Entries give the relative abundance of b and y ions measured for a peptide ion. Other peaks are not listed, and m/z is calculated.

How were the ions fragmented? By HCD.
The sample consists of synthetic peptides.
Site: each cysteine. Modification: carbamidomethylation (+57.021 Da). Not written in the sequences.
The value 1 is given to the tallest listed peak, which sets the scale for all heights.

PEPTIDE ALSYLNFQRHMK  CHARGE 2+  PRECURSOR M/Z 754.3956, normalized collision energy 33
  mz:147.113 int:0.71 = y1
  mz:185.128 int:0.55 = b2
  mz:272.160 int:0.45 = b3
  mz:278.153 int:0.71 = y2
  mz:415.212 int:0.16 = y3
  mz:435.224 int:0.14 = b4
  mz:537.287 int:0.39 = y8 2+
  mz:547.293 int:0.11 = b9 2+
  mz:571.313 int:0.17 = y4
  mz:615.823 int:0.30 = b10 2+
  mz:618.819 int:0.41 = y9 2+
  mz:662.335 int:0.83 = y10 2+
  mz:681.343 int:0.27 = b11 2+
  mz:699.372 int:0.31 = y5
  mz:718.877 int:0.17 = y11 2+
  mz:846.440 int:0.38 = y6
  mz:960.483 int:1.00 = y7
  mz:1073.567 int:0.55 = y8
  mz:1093.579 int:0.22 = b9
  mz:1230.638 int:0.26 = b10
  mz:1236.631 int:0.30 = y9
  mz:1323.663 int:0.47 = y10

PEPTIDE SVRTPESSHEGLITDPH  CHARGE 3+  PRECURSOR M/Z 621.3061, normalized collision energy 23
  mz:156.077 int:0.06 = y1
  mz:253.130 int:0.56 = y2
  mz:343.209 int:0.01 = b3
  mz:368.156 int:0.01 = y3
  mz:444.257 int:0.01 = b4
  mz:469.204 int:0.01 = y4
  mz:491.241 int:0.04 = b9 2+
  mz:509.751 int:0.01 = y9 2+
  mz:555.762 int:0.07 = b10 2+
  mz:582.288 int:0.02 = y5
  mz:584.273 int:0.04 = b11 2+
  mz:596.783 int:0.01 = y11 2+
  mz:640.815 int:0.10 = b12 2+
  mz:670.352 int:0.01 = b6
  mz:695.372 int:0.01 = y6
  mz:697.357 int:0.07 = b13 2+
  mz:747.881 int:0.01 = b14 2+
  mz:752.394 int:0.03 = y7
  mz:757.384 int:0.01 = b7
  mz:805.394 int:1.00 = b15 2+
  mz:844.416 int:0.02 = b8
  mz:853.921 int:0.02 = b16 2+
  mz:881.436 int:0.02 = y8
  mz:981.475 int:0.01 = b9
  mz:1110.517 int:0.01 = b10

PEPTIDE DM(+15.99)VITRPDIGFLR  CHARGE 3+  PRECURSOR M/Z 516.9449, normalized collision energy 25
  mz:175.119 int:0.01 = y1
  mz:263.070 int:0.30 = b2
  mz:362.138 int:0.11 = b3
  mz:366.689 int:0.02 = b6 2+
  mz:409.232 int:0.01 = y7 2+
  mz:472.729 int:0.01 = b8 2+
  mz:475.222 int:0.02 = b4
  mz:487.283 int:0.04 = y8 2+
  mz:492.293 int:0.03 = y4
  mz:529.271 int:0.01 = b9 2+
  mz:537.806 int:0.29 = y9 2+
  mz:594.348 int:0.78 = y10 2+
  mz:605.377 int:0.04 = y5
  mz:643.883 int:1.00 = y11 2+
  mz:817.457 int:0.03 = y7

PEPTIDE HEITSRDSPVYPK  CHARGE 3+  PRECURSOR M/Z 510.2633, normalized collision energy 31
  mz:147.113 int:0.36 = y1
  mz:244.166 int:0.86 = y2
  mz:267.109 int:0.26 = b2
  mz:407.229 int:0.11 = y3
  mz:463.720 int:0.17 = b8 2+
  mz:512.246 int:0.19 = b9 2+
  mz:561.781 int:1.00 = b10 2+
  mz:575.299 int:0.21 = y10 2+
  mz:631.841 int:0.22 = y11 2+
  mz:643.312 int:0.59 = b11 2+
  mz:696.362 int:0.33 = y12 2+
  mz:1122.554 int:0.14 = b10

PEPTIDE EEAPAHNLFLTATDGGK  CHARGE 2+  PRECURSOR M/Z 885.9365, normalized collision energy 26
  mz:147.113 int:0.04 = y1
  mz:204.134 int:0.05 = y2
  mz:259.092 int:0.04 = b2
  mz:261.156 int:0.20 = y3
  mz:330.130 int:0.01 = b3
  mz:376.183 int:0.08 = y4
  mz:477.230 int:0.08 = y5
  mz:498.219 int:0.02 = b5
  mz:548.267 int:0.08 = y6
  mz:635.278 int:0.08 = b6
  mz:637.330 int:0.18 = y12 2+
  mz:649.315 int:0.14 = y7
  mz:672.849 int:0.01 = y13 2+
  mz:721.375 int:1.00 = y14 2+
  mz:749.321 int:0.05 = b7
  mz:756.894 int:0.66 = y15 2+
  mz:762.399 int:0.11 = y8
  mz:812.884 int:0.02 = b16 2+
  mz:821.415 int:0.08 = y16 2+
  mz:862.405 int:0.09 = b8
  mz:909.468 int:0.16 = y9
  mz:1009.474 int:0.07 = b9
  mz:1022.552 int:0.12 = y10
  mz:1122.558 int:0.08 = b10
  mz:1136.595 int:0.23 = y11
  mz:1223.605 int:0.02 = b11
  mz:1273.654 int:0.10 = y12
  mz:1294.643 int:0.04 = b12
  mz:1344.691 int:0.06 = y13
  mz:1441.743 int:0.08 = y14
  mz:1510.717 int:0.11 = b14
  mz:1624.760 int:0.02 = b16

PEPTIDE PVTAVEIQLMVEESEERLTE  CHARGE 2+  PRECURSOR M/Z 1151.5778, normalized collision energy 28
  mz:197.128 int:0.36 = b2
  mz:249.108 int:0.02 = y2
  mz:298.176 int:0.53 = b3
  mz:369.213 int:1.00 = b4
  mz:468.282 int:0.59 = b5
  mz:518.293 int:0.13 = y4
  mz:597.324 int:0.93 = b6
  mz:647.336 int:0.16 = y5
  mz:710.408 int:0.37 = b7
  mz:776.378 int:0.10 = y6
  mz:838.467 int:0.31 = b8
  mz:863.411 int:0.25 = y7
  mz:951.551 int:0.22 = b9
  mz:970.985 int:0.03 = b17 2+
  mz:992.453 int:0.24 = y8
  mz:1027.527 int:0.02 = b18 2+
  mz:1082.591 int:0.09 = b10
  mz:1121.496 int:0.43 = y9
  mz:1181.660 int:0.04 = b11
  mz:1220.564 int:0.46 = y10
  mz:1310.702 int:0.01 = b12
  mz:1351.605 int:0.62 = y11
  mz:1439.745 int:0.01 = b13
  mz:1464.689 int:0.43 = y12
  mz:1592.747 int:0.51 = y13
  mz:1705.831 int:0.29 = y14
  mz:1834.874 int:0.30 = y15
  mz:1933.942 int:0.09 = y16

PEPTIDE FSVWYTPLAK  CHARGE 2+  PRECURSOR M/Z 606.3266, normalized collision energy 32
  mz:147.113 int:0.04 = y1
  mz:218.150 int:0.09 = y2
  mz:235.108 int:0.34 = b2
  mz:331.234 int:0.02 = y3
  mz:334.176 int:0.04 = b3
  mz:428.287 int:0.72 = y4
  mz:439.742 int:0.06 = y7 2+
  mz:489.276 int:0.02 = y8 2+
  mz:520.255 int:0.08 = b4
  mz:529.334 int:0.31 = y5
  mz:683.319 int:0.02 = b5
  mz:692.398 int:0.76 = y6
  mz:878.477 int:1.00 = y7
  mz:977.545 int:0.26 = y8
  mz:1064.578 int:0.17 = y9

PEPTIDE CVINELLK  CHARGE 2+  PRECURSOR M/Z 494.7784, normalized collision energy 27
  mz:147.113 int:0.13 = y1
  mz:260.106 int:0.32 = b2
  mz:260.197 int:0.06 = y2
  mz:365.229 int:0.02 = y6 2+
  mz:373.190 int:0.04 = b3
  mz:373.281 int:0.04 = y3
  mz:487.233 int:0.01 = b4
  mz:502.324 int:0.04 = y4
  mz:616.276 int:0.02 = b5
  mz:616.366 int:0.24 = y5
  mz:729.451 int:1.00 = y6
  mz:828.519 int:0.09 = y7
  mz:842.444 int:0.01 = b7

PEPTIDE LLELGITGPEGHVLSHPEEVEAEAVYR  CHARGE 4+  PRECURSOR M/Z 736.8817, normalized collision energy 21
  mz:227.175 int:0.54 = b2
  mz:338.182 int:0.01 = y2
  mz:356.218 int:0.37 = b3
  mz:437.251 int:0.01 = y3
  mz:469.302 int:0.16 = b4
  mz:508.288 int:0.02 = y4
  mz:526.324 int:0.07 = b5
  mz:622.311 int:0.01 = y16 3+
  mz:637.330 int:0.01 = y5
  mz:639.408 int:0.07 = b6
  mz:641.318 int:0.01 = y17 3+
  mz:646.312 int:0.09 = y11 2+
  mz:670.349 int:0.01 = b19 3+
  mz:708.367 int:0.02 = y6
  mz:716.683 int:0.05 = y19 3+
  mz:735.691 int:0.38 = y20 3+
  mz:740.455 int:0.05 = b7
  mz:746.386 int:0.01 = b21 3+
  mz:758.357 int:0.01 = y13 2+
  mz:769.373 int:0.52 = y21 3+
  mz:797.477 int:0.01 = b8
  mz:807.068 int:0.20 = y22 3+
  mz:814.899 int:0.02 = y14 2+
  mz:826.075 int:1.00 = y23 3+
  mz:837.410 int:0.02 = y7
  mz:863.770 int:0.54 = y24 3+
  mz:864.434 int:0.54 = y15 2+
  mz:906.784 int:0.94 = y25 3+
  mz:932.963 int:0.01 = y16 2+
  mz:936.479 int:0.01 = y8
  mz:944.479 int:0.09 = y26 3+
  mz:961.474 int:0.01 = y17 2+
  mz:1023.572 int:0.01 = b10
  mz:1065.521 int:0.01 = y9
  mz:1074.521 int:0.03 = y19 2+
  mz:1103.032 int:0.03 = y20 2+
  mz:1153.556 int:0.04 = y21 2+
  mz:1238.609 int:0.01 = y23 2+